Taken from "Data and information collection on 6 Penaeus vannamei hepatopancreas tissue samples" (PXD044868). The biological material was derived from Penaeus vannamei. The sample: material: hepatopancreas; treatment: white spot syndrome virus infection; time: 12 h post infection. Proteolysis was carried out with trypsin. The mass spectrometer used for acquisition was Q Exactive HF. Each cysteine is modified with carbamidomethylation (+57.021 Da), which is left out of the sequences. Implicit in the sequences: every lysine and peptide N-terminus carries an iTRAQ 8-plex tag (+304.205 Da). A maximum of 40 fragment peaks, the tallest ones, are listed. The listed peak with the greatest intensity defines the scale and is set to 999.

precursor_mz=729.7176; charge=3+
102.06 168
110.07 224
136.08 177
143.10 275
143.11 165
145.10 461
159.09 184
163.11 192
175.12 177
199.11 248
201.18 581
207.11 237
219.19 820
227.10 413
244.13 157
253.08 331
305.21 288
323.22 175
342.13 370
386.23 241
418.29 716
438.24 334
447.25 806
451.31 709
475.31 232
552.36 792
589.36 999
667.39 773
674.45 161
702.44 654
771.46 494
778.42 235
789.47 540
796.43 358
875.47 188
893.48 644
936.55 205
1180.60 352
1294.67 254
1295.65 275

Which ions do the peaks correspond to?
- y1 +K, 451.31
- y2 +T, 552.36
- y3 +D, 667.39
- y4 +E, 796.43
- y5 +P, 893.48
- y5(2+), 447.25
- b1 +L, 418.29
- b2 +G, 475.31
- b3 +N, 589.36
- b4 +I, 702.44
- b5 +S, 789.47
- b6 +F, 936.55
- b8 +ED, 1180.60
- y4-H2O, 778.42
- y5-H2O, 875.47
- y5-H2O(2+), 438.24
- b5-H2O, 771.46
- a4, 674.45
- int(PE-CO), 199.11
- int(PE), 227.10
- int(PED), 342.13
- imm. E, 102.06
- cleaved tag, 305.21

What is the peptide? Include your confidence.
- LGNISFEDNPEDTK, 99%

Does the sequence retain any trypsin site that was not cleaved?
There are none.

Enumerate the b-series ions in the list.
b1, b2, b3, b4, b5, b6 and b8.

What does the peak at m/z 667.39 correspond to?
m/z 667.39 = y3; the last 3 residues (DTK), charge 1+.

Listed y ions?
y1, y2, y3, y4 and y5.